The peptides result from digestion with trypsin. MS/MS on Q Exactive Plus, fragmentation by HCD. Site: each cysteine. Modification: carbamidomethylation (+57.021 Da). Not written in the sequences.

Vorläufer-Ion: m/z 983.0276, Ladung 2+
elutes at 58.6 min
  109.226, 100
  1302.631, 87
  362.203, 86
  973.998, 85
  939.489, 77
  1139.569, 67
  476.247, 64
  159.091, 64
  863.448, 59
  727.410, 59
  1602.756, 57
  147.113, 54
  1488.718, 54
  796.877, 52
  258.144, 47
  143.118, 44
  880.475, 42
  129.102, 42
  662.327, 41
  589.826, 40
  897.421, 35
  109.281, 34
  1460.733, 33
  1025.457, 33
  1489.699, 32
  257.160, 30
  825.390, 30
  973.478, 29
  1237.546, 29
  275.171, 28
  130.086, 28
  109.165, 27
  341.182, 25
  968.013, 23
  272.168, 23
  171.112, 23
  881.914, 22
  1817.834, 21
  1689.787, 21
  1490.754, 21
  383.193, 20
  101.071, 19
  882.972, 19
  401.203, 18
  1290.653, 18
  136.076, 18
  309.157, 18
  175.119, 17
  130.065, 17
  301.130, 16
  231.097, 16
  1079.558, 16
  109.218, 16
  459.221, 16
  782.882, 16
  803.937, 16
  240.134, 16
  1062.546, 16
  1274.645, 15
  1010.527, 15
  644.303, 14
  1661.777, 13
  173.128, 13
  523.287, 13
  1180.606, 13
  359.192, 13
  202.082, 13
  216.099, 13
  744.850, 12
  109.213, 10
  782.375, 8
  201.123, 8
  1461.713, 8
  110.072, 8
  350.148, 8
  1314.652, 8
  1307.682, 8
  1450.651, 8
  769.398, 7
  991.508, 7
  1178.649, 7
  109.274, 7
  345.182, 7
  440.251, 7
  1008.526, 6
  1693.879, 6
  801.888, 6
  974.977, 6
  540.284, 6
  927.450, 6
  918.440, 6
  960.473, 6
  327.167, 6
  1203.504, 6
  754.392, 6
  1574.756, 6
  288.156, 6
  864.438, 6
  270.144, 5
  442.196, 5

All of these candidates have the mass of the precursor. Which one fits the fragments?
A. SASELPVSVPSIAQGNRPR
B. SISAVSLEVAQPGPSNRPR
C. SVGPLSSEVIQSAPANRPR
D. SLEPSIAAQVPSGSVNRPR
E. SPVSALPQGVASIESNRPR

Result: B, SISAVSLEVAQPGPSNRPR. The counts of b and y ions that match are 4 for A, 16 for B, 4 for C, 7 for D and 3 for E.

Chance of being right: 0.99
Annotated peaks: 101.07 is immonium Q; 173.13 is a(2); 175.12 is y(1); 201.12 is b(2); 270.14 is b(3)-H2O; 272.17 is y(2); 288.16 is b(3); 341.18 is b(4)-H2O; 359.19 is b(4); 440.25 is b(5)-H2O; 540.28 is y(10)^2+; 589.83 is y(11)^2+; 754.39 is y(14)^2+; 769.40 is b(8)-H2O; 803.94 is y(15)^2+; 863.45 is y(8)-NH3; 880.48 is y(8); 882.97 is y(17)^2+; 991.51 is y(9)-NH3; 1008.53 is y(9); 1062.55 is y(10)-NH3; 1079.56 is y(10); 1178.65 is y(11); 1290.65 is y(12)-NH3; 1307.68 is y(12); 1490.75 is y(14)-NH3; 1693.88 is b(17)